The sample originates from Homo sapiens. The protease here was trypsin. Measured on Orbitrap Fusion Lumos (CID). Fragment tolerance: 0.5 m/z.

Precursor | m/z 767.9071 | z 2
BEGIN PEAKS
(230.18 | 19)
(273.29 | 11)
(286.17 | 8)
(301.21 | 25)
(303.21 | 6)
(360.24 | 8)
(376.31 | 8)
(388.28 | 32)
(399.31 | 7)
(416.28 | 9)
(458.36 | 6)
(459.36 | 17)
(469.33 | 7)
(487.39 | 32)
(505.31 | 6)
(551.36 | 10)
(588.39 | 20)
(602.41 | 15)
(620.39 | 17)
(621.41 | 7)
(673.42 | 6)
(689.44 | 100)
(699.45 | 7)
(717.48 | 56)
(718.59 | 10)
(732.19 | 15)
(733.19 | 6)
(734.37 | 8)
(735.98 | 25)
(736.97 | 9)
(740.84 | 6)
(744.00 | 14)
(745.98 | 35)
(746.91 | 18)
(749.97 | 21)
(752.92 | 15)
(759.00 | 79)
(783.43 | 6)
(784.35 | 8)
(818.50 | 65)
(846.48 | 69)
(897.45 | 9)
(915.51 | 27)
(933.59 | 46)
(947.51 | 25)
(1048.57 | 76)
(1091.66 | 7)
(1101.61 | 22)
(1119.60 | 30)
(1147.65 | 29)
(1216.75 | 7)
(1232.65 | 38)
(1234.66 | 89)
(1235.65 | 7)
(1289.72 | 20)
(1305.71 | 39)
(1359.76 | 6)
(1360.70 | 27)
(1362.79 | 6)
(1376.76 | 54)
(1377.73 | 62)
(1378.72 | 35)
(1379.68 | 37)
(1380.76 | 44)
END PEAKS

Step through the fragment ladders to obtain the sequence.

Neutral mass 1533.800 Da (precursor m/z 767.9071, 2+).

Starting from water plus a proton (19.018), the y series reads from the C-terminus:
y? 303.21: +284.19 = a gap that may be F + H, or H + M(+15.99), or Q + R (this step gives no order)
y? 416.28: +113.07 = L/I
y? 602.41: +186.13 = W
y? 689.44: +87.03 = S
y? 818.50: +129.06 = E
y? 947.51: +129.01 = E
y? 1048.57: +101.06 = T
y? 1147.65: +99.08 = V
y? 1234.66: +87.01 = S
Delta mass, final y ion to intact peptide (MH+): 300.15 = A with the terminal +229.16

From a start of one proton (1.007), the b ions read from the N-terminal end:
b1 301.21: +300.20 = A with the terminal +229.16
b2 388.28: +87.07 = S
b3 487.39: +99.11 = V
b4 588.39: +101.00 = T
b5 717.48: +129.09 = E
b6 846.48: +129.00 = E
b7 933.59: +87.11 = S
b8 1119.60: +186.01 = W
b9 1232.65: +113.05 = L/I
b10 1289.72: +57.07 = G
b11 1360.70: +70.98 = A
Delta mass, final b ion to full peptide (MH+ minus water): 156.10 = R

So the match is (+229.16)-ASVTEESWLGAR, and its mass works out to 1533.799 Da. Note that the steps do not separate L from I.

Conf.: very strong, 99%
Labelled peaks:
- 689.44: y6
- 1234.66: y11
- 759.00: prec-H2O(2+)
- 1048.57: y9
- 846.48: b6
- 818.50: y7
- 717.48: b5
- 933.59: b7
- 1232.65: b9
- 487.39: b3
- 388.28: b2
- 1119.60: b8
- 1147.65: y10
- 915.51: b7-H2O
- 1360.70: b11
- 301.21: b1
- 947.51: y8
- 1101.61: b8-H2O
- 1289.72: b10
- 588.39: b4
- 459.36: a3
- 602.41: y5
- 273.29: a1
- 718.59: b5+i
- 416.28: y4
- 286.17: y3-NH3
- 360.24: a2
- 1091.66: a8
- 1235.65: y11+i
- 399.31: y4-NH3
- 469.33: b3-H2O
- 1216.75: y11-H2O
- 699.45: b5-H2O
- 303.21: y3